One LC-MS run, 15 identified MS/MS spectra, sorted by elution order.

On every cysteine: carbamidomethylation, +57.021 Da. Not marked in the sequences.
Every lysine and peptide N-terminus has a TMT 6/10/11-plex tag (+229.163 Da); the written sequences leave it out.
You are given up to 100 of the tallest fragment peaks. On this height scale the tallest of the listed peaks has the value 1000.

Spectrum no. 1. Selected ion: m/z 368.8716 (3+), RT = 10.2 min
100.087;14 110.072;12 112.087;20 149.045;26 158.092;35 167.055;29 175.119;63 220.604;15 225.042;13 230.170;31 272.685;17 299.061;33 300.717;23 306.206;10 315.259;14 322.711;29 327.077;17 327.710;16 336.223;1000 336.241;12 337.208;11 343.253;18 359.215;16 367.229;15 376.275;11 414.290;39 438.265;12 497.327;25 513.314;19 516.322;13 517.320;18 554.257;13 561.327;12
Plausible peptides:
1. HALSEYR, 90%
Annotation: 110.072 immonium H | 112.087 immonium R-NH3 | 158.092 y1-NH3 | 175.119 y1 | 230.170 tag ion | 367.229 b1 | 438.265 b2 | 554.257 y4

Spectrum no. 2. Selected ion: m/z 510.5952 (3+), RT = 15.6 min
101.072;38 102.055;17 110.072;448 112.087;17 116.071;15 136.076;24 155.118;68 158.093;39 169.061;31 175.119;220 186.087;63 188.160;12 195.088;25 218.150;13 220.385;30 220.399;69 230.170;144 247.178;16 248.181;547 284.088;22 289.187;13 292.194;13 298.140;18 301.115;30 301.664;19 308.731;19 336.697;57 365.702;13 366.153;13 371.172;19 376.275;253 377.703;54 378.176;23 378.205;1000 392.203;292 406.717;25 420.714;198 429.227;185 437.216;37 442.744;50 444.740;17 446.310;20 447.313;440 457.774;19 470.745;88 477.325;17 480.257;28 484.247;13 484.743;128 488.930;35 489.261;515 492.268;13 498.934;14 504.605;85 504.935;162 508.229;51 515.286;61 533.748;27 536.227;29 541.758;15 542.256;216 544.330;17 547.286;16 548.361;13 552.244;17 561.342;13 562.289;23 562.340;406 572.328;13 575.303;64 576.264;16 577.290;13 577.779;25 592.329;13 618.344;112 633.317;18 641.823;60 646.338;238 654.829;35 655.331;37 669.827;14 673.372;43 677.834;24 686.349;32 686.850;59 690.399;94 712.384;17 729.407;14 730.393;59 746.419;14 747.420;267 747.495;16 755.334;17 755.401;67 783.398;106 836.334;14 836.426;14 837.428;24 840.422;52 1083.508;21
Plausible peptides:
1. M(+15.99)KEDDFDR, 90%
Annotation: 102.055 immonium E | 112.087 immonium R-NH3 | 158.093 y1-NH3 | 175.119 y1 | 230.170 tag ion | 437.216 y3 | 489.261 precursor-CH4SO 3+ | 547.286 b5 2+ | 552.244 y4 | 577.290 y7 2+ | 669.827 b7-NH3 2+

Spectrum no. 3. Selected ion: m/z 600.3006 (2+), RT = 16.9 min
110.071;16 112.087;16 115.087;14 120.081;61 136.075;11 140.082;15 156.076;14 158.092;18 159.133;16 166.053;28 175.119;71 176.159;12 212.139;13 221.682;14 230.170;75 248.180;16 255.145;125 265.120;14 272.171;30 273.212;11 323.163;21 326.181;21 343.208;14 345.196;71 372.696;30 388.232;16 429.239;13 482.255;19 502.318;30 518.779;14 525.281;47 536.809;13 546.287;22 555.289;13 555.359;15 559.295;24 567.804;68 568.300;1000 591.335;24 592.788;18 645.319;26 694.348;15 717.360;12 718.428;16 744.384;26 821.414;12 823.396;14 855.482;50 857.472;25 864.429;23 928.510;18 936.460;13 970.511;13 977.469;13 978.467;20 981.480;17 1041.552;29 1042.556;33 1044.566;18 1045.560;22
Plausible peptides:
1. M(+15.99)ESSTFPR, 90%
Annotation: 112.087 immonium R-NH3 | 120.081 immonium F | 158.092 y1-NH3 | 175.119 y1 | 230.170 tag ion | 255.145 y2-NH3 | 272.171 y2 | 568.300 precursor-CH4SO 2+ | 694.348 y6 | 717.360 b5-CH4SO | 823.396 y7 | 864.429 b6-CH4SO
Likely also present: DHYVIAPR/2 at m/z 600.34, with 343.208 y3 | 482.255 b2 | 555.359 y5 | 645.319 b3 | 718.428 y6 | 744.384 b4 | 855.482 y7 | 857.472 b5 | 928.510 b6

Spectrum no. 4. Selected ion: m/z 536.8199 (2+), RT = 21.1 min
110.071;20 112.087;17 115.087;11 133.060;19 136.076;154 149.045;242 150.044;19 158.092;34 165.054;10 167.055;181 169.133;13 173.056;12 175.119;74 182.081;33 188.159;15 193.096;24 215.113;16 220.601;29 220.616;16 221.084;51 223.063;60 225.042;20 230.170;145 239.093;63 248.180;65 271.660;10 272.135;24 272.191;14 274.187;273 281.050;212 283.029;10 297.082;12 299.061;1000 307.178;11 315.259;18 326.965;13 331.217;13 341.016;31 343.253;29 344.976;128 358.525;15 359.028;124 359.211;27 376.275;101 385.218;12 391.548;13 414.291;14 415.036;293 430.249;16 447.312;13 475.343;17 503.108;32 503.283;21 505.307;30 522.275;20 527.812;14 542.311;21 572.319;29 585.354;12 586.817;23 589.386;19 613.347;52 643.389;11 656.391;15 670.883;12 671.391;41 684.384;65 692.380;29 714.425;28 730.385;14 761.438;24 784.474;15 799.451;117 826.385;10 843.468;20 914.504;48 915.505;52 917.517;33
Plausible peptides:
1. EAAAVLGGR, 90%
Annotation: 112.087 immonium R-NH3 | 158.092 y1-NH3 | 175.119 y1 | 215.113 y2-NH3 | 230.170 tag ion | 272.135 y3-NH3 | 331.217 a1 | 359.211 b1 | 385.218 y4-NH3 | 430.249 b2 | 527.812 precursor-H2O 2+ | 572.319 b4 | 643.389 y7 | 671.391 b5 | 714.425 y8 | 784.474 b6

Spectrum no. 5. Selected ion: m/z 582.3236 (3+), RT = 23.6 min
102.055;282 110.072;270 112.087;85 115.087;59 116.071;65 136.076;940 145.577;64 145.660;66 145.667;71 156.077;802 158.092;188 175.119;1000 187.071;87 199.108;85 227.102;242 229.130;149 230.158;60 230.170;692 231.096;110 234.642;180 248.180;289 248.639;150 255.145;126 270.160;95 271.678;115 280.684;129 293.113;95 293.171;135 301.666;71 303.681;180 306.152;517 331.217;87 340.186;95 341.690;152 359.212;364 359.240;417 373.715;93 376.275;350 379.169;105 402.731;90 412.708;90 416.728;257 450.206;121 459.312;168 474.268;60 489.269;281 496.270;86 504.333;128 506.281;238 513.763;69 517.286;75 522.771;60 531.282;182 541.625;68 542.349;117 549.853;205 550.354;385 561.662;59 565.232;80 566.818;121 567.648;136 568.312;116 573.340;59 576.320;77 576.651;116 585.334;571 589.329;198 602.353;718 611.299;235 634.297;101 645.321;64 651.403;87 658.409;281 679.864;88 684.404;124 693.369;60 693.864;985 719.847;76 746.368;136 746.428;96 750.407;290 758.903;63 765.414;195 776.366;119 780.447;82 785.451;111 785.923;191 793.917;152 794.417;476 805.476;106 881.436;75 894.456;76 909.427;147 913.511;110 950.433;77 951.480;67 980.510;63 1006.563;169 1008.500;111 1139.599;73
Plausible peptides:
1. GYRPEQTVPELAR, 99%
Annotation: 102.055 immonium E | 112.087 immonium R-NH3 | 136.076 immonium Y | 158.092 y1-NH3 | 175.119 y1 | 229.130 y2-NH3 | 230.170 tag ion | 293.171 y5 2+ | 303.681 b3 2+ | 340.186 int PEL | 359.240 y3 | 416.728 b5 2+ | 522.771 b7-NH3 2+ | 531.282 b7 2+ | 568.312 y5-NH3 | 576.320 precursor-H2O 3+ | 576.651 precursor-NH3 3+ | 585.334 y5 | 589.329 b3-NH3 | 684.404 y6 | 693.864 b10 2+ | 750.407 b11 2+ | 785.451 y7 | 785.923 b12 2+ | 913.511 y8 | 1139.599 y10

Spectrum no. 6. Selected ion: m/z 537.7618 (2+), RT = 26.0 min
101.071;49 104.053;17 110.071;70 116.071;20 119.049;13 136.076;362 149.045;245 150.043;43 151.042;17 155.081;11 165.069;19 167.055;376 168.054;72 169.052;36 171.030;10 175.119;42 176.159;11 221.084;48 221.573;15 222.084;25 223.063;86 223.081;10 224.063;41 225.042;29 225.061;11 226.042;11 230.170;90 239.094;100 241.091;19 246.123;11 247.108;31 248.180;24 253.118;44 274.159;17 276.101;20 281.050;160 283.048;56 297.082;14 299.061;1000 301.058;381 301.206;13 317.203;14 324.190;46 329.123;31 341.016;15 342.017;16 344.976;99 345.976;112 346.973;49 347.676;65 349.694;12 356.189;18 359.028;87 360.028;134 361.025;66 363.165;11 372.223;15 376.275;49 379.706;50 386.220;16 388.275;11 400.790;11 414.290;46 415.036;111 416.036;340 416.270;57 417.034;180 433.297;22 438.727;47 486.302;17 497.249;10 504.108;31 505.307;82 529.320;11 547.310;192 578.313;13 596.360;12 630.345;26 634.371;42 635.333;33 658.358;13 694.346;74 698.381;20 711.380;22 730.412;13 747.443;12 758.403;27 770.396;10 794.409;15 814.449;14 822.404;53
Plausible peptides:
1. SVMM(+15.99)QYA, 90%
Annotation: 101.071 immonium Q | 104.053 immonium M | 136.076 immonium Y | 230.170 tag ion | 253.118 y2 | 317.203 b1 | 363.165 y3-H2O | 388.275 a2 | 416.270 b2 | 547.310 b3 | 630.345 b4-CH4SO | 694.346 b4 | 758.403 b5-CH4SO | 794.409 a5 | 822.404 b5
Likely also present: GYQGYNPDLTPR/3 at m/z 537.28, with 175.119 y1 | 486.302 y4 | 578.313 b3 | 635.333 b4 | 698.381 y6

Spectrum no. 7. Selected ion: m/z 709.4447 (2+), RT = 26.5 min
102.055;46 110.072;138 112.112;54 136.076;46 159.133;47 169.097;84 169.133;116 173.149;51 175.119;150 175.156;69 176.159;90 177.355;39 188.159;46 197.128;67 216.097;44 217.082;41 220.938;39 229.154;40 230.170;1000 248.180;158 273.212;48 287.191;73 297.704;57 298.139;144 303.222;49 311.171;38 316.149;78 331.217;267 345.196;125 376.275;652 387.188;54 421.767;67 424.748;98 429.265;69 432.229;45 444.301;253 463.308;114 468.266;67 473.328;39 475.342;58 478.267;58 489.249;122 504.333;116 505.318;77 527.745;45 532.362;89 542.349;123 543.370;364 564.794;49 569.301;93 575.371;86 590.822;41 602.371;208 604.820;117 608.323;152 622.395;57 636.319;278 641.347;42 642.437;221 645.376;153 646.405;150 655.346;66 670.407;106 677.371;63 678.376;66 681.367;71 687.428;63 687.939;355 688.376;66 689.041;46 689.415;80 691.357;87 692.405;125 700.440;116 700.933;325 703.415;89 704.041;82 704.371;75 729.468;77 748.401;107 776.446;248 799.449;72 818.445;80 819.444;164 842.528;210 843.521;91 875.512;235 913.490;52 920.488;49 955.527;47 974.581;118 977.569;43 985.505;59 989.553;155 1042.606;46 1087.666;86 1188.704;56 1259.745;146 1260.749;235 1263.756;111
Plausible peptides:
1. TLVVSNAQK, 99%
Annotation: 230.170 tag ion | 303.222 a1 | 331.217 b1 | 376.275 y1 | 444.301 b2 | 504.333 y2 | 543.370 b3 | 575.371 y3 | 642.437 b4 | 689.415 y4 | 700.440 precursor-H2O 2+ | 700.933 precursor-NH3 2+ | 729.468 b5 | 776.446 y5 | 875.512 y6 | 974.581 y7 | 1042.606 b8 | 1087.666 y8

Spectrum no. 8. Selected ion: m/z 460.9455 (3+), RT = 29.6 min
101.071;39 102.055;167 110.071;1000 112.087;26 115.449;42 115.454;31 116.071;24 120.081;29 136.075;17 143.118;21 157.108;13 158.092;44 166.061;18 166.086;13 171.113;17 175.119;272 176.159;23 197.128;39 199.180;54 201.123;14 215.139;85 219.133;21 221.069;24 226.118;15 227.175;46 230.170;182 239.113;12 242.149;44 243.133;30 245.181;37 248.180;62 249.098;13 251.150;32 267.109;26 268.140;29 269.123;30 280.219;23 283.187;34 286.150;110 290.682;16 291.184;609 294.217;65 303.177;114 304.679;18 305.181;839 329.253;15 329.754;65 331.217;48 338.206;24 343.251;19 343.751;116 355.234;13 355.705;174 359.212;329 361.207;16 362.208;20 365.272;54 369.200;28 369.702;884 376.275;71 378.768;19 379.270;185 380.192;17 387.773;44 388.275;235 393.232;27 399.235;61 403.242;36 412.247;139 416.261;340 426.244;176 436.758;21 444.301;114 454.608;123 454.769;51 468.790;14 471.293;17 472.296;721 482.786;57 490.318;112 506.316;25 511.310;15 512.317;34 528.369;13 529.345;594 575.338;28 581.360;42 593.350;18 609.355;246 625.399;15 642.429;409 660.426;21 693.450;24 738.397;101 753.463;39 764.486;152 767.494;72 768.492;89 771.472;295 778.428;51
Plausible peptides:
1. EIHEILLQR via the M+1 peak, 90%
Annotation: 101.071 immonium Q | 102.055 immonium E | 110.071 immonium H | 112.087 immonium R-NH3 | 157.108 y1-H2O | 158.092 y1-NH3 | 175.119 y1 | 199.180 int IL-CO | 215.139 int EI-CO | 227.175 int IL | 230.170 tag ion | 239.113 int HE-CO | 242.149 int LQ | 243.133 int EI | 249.098 int HE-H2O | 251.150 int IH | 267.109 int HE | 286.150 y2-NH3 | 303.177 y2 | 305.181 b3 2+ | 331.217 a1 | 355.234 int LLQ | 359.212 b1 | 369.702 b4 2+ | 380.192 int IHE | 399.235 y3-NH3 | 416.261 y3 | 426.244 b5 2+ | 444.301 a2 | 454.608 precursor-H2O 3+ | 454.769 y7 2+ | 472.296 b2 | 482.786 b6 2+ | 511.310 y8 2+ | 512.317 y4-NH3 | 529.345 y4 | 581.360 a3 | 609.355 b3 | 625.399 y5-NH3 | 642.429 y5 | 738.397 b4 | 753.463 y6-H2O | 771.472 y6

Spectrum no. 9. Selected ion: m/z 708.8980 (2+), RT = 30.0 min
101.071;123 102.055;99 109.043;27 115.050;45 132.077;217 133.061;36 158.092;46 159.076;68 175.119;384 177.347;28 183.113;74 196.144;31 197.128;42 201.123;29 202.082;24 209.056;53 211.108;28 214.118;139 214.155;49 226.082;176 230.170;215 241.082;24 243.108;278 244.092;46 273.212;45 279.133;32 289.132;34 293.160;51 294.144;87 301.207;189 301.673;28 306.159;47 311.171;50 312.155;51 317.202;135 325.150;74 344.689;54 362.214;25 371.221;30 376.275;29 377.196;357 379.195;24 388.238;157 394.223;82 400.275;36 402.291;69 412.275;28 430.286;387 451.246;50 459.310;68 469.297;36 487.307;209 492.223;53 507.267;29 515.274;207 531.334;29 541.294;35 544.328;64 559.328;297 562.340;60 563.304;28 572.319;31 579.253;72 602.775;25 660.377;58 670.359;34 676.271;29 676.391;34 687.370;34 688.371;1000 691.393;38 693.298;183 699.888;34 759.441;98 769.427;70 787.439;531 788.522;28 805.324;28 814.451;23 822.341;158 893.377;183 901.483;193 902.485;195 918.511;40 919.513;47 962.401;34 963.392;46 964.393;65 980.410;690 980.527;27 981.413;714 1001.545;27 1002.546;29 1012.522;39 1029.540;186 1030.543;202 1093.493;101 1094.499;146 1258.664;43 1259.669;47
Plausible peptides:
1. AVEEGVLSVER, 85%
Annotation: 102.055 immonium E | 158.092 y1-NH3 | 175.119 y1 | 230.170 tag ion | 273.212 a1 | 301.207 b1 | 400.275 b2 | 699.888 precursor-H2O 2+ | 759.441 y7 | 814.451 b6
Likely also present: SIEEVNQISAENSDAMR/3 at m/z 708.02, with 306.159 y2 | 377.196 y3 | 430.286 b2 | 492.223 y4 | 559.328 b3 | 579.253 y5 | 688.371 b4 | 693.298 y6 | 787.439 b5 | 822.341 y7 | 893.377 y8 | 901.483 b6 | 980.410 y9 | 1029.540 b7 | 1093.493 y10

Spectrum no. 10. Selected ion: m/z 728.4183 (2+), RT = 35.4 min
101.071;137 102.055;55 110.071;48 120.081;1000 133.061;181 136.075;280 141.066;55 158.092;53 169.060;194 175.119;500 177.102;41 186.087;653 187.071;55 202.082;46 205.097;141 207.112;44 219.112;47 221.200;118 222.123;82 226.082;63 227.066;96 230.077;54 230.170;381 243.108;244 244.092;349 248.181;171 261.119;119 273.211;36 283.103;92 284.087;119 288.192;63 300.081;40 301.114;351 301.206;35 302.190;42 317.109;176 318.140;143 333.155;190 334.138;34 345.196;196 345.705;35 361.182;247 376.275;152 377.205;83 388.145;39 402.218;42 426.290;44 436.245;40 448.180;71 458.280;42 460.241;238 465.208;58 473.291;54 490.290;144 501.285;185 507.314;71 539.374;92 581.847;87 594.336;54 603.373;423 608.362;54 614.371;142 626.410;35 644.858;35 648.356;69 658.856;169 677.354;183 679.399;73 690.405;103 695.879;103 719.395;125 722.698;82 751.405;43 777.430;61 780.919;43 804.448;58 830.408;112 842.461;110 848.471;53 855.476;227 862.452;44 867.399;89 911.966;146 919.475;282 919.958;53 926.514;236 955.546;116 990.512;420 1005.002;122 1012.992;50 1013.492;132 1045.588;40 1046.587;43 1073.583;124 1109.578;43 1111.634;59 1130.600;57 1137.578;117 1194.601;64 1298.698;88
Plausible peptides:
1. DGVIYATMK, 90%
Annotation: 136.075 immonium Y | 230.170 tag ion | 345.196 b1 | 376.275 y1 | 402.218 b2 | 473.291 a3 | 490.290 y2-NH3 | 501.285 b3 | 507.314 y2 | 608.362 y3 | 614.371 b4 | 679.399 y4 | 777.430 b5 | 842.461 y5 | 848.471 b6 | 955.546 y6 | 1111.634 y8

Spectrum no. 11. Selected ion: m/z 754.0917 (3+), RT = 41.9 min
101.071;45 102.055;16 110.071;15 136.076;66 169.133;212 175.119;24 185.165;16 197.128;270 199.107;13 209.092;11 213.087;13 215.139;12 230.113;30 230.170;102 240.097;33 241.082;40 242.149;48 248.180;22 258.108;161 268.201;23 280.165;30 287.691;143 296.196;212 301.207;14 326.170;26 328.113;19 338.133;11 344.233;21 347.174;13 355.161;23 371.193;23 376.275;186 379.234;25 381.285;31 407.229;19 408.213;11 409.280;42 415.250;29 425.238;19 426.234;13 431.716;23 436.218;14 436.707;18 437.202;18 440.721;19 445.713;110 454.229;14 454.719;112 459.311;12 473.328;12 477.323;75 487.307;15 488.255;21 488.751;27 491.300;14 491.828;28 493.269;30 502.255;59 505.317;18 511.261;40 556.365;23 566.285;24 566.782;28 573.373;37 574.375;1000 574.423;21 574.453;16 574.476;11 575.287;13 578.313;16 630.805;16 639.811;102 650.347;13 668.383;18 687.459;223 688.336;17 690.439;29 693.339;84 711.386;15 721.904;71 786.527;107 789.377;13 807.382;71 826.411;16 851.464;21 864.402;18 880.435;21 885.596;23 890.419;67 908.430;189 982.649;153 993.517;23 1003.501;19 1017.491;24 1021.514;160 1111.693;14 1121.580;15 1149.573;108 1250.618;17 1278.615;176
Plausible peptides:
1. ANYDNTLQEPVVLPTK, 99%
Annotation: 101.071 immonium Q | 102.055 immonium E | 136.076 immonium Y | 169.133 int PV-CO | 197.128 int PV | 199.107 int PT | 215.139 int TL | 230.113 int QE-CO | 230.170 tag ion | 240.097 int QE-H2O | 242.149 int LQ | 258.108 int QE | 287.691 y3 2+ | 296.196 int PVV | 301.207 b1 | 326.170 int EPV | 344.233 y4 2+ | 355.161 int QEP | 371.193 int LQE | 376.275 y1 | 409.280 int PVVL | 415.250 b2 | 425.238 int EPVV | 454.229 int QEPV | 459.311 y2-H2O | 477.323 y2 | 491.828 y7 2+ | 556.365 y3-H2O | 574.375 y3 | 578.313 b3 | 687.459 y4 | 693.339 b4 | 786.527 y5 | 789.377 b5-H2O | 807.382 b5 | 880.435 a6 | 885.596 y6 | 890.419 b6-H2O | 908.430 b6 | 982.649 y7 | 993.517 a7 | 1003.501 b7-H2O | 1021.514 b7 | 1111.693 y8 | 1121.580 a8 | 1149.573 b8 | 1250.618 a9 | 1278.615 b9

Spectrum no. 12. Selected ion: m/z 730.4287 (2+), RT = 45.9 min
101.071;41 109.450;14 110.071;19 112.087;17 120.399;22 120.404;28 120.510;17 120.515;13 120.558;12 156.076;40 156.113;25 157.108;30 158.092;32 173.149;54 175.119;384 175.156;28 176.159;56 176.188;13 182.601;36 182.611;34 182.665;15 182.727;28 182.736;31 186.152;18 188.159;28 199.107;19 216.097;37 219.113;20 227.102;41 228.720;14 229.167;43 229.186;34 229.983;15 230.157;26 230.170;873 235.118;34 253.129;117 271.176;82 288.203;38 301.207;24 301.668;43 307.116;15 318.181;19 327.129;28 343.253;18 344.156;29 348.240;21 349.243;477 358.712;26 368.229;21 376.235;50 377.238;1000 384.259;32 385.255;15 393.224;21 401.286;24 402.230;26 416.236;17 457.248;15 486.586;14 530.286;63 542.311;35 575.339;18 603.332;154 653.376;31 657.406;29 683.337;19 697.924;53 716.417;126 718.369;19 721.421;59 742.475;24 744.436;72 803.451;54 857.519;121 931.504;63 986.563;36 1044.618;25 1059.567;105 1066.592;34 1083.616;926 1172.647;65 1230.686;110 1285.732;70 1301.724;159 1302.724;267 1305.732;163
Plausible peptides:
1. FPEISQQILR, 99%
Annotation: 101.071 immonium Q | 112.087 immonium R-NH3 | 157.108 y1-H2O | 158.092 y1-NH3 | 175.119 y1 | 199.107 int PE-CO | 216.097 int SQ | 227.102 int PE | 230.170 tag ion | 271.176 y2-NH3 | 288.203 y2 | 344.156 int SQQ | 349.243 a1 | 377.238 b1 | 384.259 y3-NH3 | 401.286 y3 | 542.311 y9 2+ | 575.339 a3 | 603.332 b3 | 657.406 y5 | 683.337 int PEISQQ | 716.417 b4 | 721.421 precursor-H2O 2+ | 744.436 y6 | 803.451 b5 | 857.519 y7 | 931.504 b6 | 986.563 y8 | 1059.567 b7 | 1066.592 y9-NH3 | 1083.616 y9 | 1172.647 b8 | 1285.732 b9

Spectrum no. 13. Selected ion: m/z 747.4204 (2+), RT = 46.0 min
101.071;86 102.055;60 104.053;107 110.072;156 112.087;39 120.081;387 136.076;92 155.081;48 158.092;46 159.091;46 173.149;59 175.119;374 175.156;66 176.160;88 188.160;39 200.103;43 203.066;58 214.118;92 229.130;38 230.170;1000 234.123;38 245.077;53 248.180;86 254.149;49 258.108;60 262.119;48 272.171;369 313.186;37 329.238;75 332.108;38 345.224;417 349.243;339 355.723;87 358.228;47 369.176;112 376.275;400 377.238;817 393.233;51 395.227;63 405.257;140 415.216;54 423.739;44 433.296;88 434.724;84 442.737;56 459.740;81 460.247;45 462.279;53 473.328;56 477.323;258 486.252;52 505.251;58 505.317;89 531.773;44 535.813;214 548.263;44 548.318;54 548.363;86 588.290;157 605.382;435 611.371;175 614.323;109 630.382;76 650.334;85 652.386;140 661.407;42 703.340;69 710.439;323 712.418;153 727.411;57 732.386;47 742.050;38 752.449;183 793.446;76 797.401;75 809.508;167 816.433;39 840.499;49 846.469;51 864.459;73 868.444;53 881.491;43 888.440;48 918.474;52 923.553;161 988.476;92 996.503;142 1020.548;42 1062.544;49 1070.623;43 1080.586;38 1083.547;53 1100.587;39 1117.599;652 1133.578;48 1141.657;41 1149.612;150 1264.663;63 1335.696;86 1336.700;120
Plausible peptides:
1. FPGVYLAGDVAR, 99%
Annotation: 112.087 immonium R-NH3 | 120.081 immonium F | 136.076 immonium Y | 158.092 y1-NH3 | 175.119 y1 | 229.130 y2-NH3 | 230.170 tag ion | 254.149 int PGV | 345.224 y3 | 349.243 a1 | 377.238 b1 | 460.247 y4 | 630.382 b4 | 793.446 b5 | 864.459 y8 | 1020.548 y10 | 1117.599 y11 | 1149.612 b9
Likely also present: TFGDFAQLASEGHFEK/3 at m/z 748.06, with 376.275 y1 | 505.317 y2 | 650.334 b4 | 652.386 y3 | 797.401 b5 | 846.469 y5 | 868.444 b6 | 996.503 b7 | 1062.544 y7 | 1133.578 y8

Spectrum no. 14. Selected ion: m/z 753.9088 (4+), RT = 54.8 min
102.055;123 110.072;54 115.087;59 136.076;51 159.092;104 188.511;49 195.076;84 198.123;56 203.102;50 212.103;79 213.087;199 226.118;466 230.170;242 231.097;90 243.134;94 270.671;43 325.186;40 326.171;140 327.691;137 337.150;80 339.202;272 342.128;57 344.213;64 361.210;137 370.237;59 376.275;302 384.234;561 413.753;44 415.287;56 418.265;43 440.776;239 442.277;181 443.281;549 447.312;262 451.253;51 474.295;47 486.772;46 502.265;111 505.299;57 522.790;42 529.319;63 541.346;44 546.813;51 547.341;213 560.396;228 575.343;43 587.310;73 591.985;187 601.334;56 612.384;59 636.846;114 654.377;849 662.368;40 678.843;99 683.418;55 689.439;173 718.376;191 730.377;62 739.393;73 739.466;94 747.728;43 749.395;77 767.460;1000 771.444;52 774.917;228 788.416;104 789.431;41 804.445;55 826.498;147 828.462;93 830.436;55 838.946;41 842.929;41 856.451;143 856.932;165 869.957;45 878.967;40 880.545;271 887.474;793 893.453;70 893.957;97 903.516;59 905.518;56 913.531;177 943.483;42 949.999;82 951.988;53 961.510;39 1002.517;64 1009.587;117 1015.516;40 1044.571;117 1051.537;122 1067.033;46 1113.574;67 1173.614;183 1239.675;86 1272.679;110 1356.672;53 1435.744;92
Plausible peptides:
1. NVPNLLETEPQLYVEMSHELAK, 99%
Annotation: 102.055 immonium E | 110.072 immonium H | 136.076 immonium Y | 198.123 int PQ-CO | 203.102 int ET-CO | 212.103 int PN | 213.087 int ET-H2O | 226.118 int PQ | 230.170 tag ion | 231.097 int ET | 243.134 int LE | 325.186 int PNL | 339.202 int PQL | 344.213 b1 | 376.275 y1 | 413.753 y5 2+ | 415.287 a2 | 443.281 b2 | 447.312 y2 | 502.265 int PQLY | 522.790 y7 2+ | 560.396 y3 | 587.310 y8 2+ | 591.985 y13 3+ | 601.334 int PQLYV | 636.846 y9 2+ | 654.377 b4 | 689.439 y4 | 718.376 y10 2+ | 730.377 int PQLYVE | 739.466 a5 | 749.395 y17 3+ | 767.460 b5 | 774.917 y11 2+ | 826.498 y5 | 830.436 y12-NH3 2+ | 838.946 y12 2+ | 878.967 y13-NH3 2+ | 880.545 b6 | 887.474 y13 2+ | 913.531 y6 | 943.483 y14-NH3 2+ | 951.988 y14 2+ | 1002.517 y15 2+ | 1009.587 b7 | 1044.571 y7 | 1067.033 y16 2+ | 1173.614 y8 | 1239.675 b9 | 1272.679 y9 | 1435.744 y10
Likely also present: VVDVEGPMGWDYAAVPLGR/3 at m/z 754.06, with 442.277 y4 | 541.346 y5 | 612.384 y6 | 683.418 y7 | 771.444 b5 | 828.462 b6 | 961.510 y9 | 1113.574 b9

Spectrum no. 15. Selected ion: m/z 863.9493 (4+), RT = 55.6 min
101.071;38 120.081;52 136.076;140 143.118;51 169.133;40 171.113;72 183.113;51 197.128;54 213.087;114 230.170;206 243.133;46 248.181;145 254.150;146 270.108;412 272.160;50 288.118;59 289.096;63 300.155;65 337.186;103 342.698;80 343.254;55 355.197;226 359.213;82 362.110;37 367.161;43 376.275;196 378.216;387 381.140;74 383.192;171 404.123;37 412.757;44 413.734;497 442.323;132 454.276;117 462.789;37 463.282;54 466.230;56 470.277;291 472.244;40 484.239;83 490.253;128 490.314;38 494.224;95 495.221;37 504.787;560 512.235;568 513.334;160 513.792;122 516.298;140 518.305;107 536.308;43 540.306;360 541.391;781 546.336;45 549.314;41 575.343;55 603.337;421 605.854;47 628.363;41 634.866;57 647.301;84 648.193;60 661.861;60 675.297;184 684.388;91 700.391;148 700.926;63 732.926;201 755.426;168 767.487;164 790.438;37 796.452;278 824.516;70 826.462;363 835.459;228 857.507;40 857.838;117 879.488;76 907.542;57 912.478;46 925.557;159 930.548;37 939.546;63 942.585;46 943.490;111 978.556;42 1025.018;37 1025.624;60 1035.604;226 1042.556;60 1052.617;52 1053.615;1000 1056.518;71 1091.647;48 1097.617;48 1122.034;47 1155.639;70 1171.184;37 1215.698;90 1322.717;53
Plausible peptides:
1. NTAPAAAISALMCQDEDPVLLVM(+15.99)PADHK, 99%
Annotation: 101.071 immonium Q | 230.170 tag ion | 376.275 y1 | 472.244 y6 2+ | 513.334 y2 | 516.298 b3 | 628.363 y3 | 634.866 y9 2+ | 684.388 b5 | 700.926 y11-CH4SO 2+ | 732.926 y11 2+ | 755.426 b6 | 790.438 y12 2+ | 796.452 y5 | 826.462 b7 | 879.488 y6-CH4SO | 912.478 y14 2+ | 939.546 b8 | 943.490 y6 | 978.556 y7-CH4SO | 1042.556 y7 | 1056.518 y16 2+ | 1091.647 y8-CH4SO | 1097.617 b10 | 1122.034 y17 2+ | 1155.639 y8

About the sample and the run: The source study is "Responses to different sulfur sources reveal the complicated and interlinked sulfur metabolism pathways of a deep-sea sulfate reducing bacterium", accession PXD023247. The sample was prepared from Oceanidesulfovibrio marinus. The sample: run type: fraction series; strain: CS1; material: cells. The proteins underwent trypsin digestion. MS instrument: Q Exactive Plus | fragmentation: HCD.